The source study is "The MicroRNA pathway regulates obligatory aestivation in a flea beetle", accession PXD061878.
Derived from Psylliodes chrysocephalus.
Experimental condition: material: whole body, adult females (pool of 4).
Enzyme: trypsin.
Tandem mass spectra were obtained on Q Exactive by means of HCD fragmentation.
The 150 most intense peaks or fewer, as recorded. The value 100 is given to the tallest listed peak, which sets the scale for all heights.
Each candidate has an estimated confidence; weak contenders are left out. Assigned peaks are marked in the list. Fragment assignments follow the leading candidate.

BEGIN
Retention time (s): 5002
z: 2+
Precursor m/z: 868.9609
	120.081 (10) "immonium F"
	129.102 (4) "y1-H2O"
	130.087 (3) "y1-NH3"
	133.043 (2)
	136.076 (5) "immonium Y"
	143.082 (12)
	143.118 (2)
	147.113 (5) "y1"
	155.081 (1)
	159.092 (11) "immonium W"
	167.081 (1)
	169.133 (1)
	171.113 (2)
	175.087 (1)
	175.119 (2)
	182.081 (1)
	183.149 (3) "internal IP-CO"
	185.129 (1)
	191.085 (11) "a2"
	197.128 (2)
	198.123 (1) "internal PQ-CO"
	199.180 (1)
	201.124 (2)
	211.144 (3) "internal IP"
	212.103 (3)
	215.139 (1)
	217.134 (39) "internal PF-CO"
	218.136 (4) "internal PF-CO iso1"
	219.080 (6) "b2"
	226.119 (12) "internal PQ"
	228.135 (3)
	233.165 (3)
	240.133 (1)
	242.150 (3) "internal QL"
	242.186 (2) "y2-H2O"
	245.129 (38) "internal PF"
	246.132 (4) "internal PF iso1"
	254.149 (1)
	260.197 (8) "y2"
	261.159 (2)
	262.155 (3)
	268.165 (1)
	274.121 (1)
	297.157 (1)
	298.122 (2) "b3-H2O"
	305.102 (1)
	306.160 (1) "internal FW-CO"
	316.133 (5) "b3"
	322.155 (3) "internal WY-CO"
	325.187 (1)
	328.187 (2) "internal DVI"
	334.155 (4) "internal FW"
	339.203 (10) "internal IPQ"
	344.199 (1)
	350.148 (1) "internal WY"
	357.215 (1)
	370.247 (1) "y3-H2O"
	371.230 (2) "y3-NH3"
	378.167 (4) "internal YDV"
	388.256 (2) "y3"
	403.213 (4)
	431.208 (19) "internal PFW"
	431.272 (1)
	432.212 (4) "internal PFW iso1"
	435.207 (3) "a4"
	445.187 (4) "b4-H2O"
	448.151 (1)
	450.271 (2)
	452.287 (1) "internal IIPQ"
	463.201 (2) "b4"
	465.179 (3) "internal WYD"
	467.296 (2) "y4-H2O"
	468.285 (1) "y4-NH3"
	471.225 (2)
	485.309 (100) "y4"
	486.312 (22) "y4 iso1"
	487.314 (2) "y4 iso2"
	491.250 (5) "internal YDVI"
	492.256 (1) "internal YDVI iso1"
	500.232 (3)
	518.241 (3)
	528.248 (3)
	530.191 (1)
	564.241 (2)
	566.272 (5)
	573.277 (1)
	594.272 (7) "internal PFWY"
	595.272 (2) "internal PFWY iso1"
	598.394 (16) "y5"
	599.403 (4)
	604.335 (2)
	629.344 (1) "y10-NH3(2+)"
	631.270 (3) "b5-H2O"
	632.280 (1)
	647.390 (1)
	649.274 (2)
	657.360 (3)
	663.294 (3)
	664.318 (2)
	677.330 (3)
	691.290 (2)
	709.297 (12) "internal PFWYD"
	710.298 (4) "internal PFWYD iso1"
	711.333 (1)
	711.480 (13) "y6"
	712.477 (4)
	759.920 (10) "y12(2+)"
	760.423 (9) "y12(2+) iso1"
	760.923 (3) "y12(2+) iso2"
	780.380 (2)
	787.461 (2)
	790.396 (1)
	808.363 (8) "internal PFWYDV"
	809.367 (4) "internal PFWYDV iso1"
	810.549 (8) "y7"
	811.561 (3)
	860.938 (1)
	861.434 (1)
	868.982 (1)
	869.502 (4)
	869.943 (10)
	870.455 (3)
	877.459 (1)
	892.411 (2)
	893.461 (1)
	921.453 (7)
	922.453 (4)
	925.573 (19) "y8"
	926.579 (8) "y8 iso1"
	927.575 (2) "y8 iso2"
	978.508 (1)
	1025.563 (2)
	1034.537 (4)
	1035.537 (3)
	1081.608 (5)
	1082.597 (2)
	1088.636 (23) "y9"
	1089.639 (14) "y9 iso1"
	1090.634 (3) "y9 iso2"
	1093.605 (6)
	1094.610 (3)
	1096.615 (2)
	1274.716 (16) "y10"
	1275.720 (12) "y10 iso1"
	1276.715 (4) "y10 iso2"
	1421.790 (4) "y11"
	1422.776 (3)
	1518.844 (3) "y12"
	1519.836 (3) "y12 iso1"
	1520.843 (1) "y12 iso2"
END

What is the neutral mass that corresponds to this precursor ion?
1735.907 Da, where the mass equals 2 times (m/z − 1.00728).

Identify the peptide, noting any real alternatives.
1. SMPFWYDVIIPQLK (99%)